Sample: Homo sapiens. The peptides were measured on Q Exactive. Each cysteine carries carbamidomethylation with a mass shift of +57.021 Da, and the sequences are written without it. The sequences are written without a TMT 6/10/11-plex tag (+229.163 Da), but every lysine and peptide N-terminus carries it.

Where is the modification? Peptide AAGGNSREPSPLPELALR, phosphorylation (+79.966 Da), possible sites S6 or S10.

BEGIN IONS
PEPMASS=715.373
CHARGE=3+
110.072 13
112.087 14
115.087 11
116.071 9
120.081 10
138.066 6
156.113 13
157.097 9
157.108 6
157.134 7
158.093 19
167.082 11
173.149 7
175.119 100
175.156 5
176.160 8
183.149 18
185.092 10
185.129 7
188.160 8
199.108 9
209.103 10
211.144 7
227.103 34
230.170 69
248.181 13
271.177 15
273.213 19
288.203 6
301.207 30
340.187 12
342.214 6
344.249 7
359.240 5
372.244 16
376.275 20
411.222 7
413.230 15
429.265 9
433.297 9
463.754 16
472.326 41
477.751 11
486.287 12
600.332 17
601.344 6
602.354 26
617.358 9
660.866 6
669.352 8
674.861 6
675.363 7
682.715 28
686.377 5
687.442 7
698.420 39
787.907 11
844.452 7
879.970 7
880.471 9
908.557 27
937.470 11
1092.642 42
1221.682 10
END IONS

Ion evidence (y10 at 1092.642 and y11 at 1221.682) fits S6, not S10. The residue carrying it is S6: AAGGNS[Phospho]REPSPLPELALR.

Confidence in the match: 0.99
Matched peaks: 175.119 y1, 288.203 y2, 359.240 y3, 472.326 y4, 698.420 y6, 908.557 y8, 1092.642 y10, 1221.682 y11, 301.207 b1, 372.244 b2, 429.265 b3, 486.287 b4, 600.332 b5, 157.108 y1-H2O, 158.093 y1-NH3, 271.177 y2-NH3, 342.214 y3-NH3, 669.352 b6-H3PO4, 413.230 b7-H3PO4²⁺, 477.751 b8-H3PO4²⁺, 674.861 b12-H3PO4²⁺, 787.907 b14-H3PO4²⁺, 844.452 b15-H3PO4²⁺, 879.970 b16-H3PO4²⁺, 273.213 a1, 344.249 a2, 682.715 parent-H3PO4³⁺, 157.097 internal PS-CO, 157.134 internal LA-CO, 167.082 internal PS-H2O, 183.149 internal PL-CO, 185.092 internal PS, 185.129 internal LA, 199.108 internal EP-CO, 211.144 internal PL, 227.103 internal EP, 340.187 internal LPE, 411.222 internal PELA, 112.087 imm R-NH3, 230.170 cleaved tag, 601.344 b5 13C, 675.363 b12-H3PO4²⁺ 13C, 880.471 b16-H3PO4²⁺ 13C